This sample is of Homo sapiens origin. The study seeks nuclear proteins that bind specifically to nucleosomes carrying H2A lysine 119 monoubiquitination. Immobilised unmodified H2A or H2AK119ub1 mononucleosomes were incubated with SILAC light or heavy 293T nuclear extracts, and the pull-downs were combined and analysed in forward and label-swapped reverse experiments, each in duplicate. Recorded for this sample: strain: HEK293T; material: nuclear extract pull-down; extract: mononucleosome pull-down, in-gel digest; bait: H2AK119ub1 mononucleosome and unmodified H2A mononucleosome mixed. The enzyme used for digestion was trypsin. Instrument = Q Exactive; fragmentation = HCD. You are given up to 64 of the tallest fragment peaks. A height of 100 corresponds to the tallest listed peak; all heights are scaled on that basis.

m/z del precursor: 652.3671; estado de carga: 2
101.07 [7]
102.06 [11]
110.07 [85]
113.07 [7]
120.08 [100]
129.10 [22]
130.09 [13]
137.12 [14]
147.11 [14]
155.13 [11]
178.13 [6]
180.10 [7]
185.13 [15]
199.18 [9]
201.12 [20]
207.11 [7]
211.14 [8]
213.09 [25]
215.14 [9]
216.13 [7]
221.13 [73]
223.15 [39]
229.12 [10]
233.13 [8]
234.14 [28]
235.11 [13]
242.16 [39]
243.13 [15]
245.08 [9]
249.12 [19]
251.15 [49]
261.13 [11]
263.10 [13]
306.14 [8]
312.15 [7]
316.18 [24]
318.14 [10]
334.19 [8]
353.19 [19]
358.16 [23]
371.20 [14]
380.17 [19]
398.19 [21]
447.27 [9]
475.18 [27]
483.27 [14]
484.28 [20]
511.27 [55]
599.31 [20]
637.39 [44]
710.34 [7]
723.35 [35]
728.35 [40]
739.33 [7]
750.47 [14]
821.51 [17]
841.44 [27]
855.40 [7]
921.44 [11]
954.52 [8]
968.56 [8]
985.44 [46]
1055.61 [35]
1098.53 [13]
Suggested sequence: TFSFAIPLIER[Label:13C(6)15N(4)], probability 90%
Theoretical neutral mass: 1302.7211 Da; Error: -1.1 ppm; Backbone bonds with an ion: 5 of 10; Protein: ATP-dependent RNA helicase DDX50 (DDX50, Q9BQ39); Location: 188-198; Taxon: Homo sapiens; Observed mass: 1302.720 Da
Ion assignments: 120.08 = Imm-F | 221.13 = a2 | 637.39 = y5 | 1055.61 = y9 | 249.12 = b2 | 821.51 = y7 | 185.13 = y1 | 750.47 = y6 | 102.06 = Imm-E | 318.14 = b3-H2O | 306.14 = SFA internal